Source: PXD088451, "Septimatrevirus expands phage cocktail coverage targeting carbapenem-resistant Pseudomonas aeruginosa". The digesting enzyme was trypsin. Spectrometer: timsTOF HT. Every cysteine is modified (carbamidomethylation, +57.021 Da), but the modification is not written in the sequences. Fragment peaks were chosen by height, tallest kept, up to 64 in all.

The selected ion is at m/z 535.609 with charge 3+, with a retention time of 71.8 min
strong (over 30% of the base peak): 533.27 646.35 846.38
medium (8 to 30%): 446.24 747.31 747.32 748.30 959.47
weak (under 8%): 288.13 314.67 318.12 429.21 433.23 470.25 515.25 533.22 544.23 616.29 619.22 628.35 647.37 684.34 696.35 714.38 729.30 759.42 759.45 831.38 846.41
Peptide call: KDWEGMVLLSSSPR [probable]
Cleavages seen: 5 of 13
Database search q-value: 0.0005
Neutral mass: 1603.805 Da
Explained peaks:
446.24	y4
533.27	y5
646.35	y6
759.45	y7
747.31	b6
846.38	b7
959.47	b8
429.21	y4-NH3
515.25	y5-H2O
628.35	y6-H2O
314.67	y6-H2O++
729.30	b6-H2O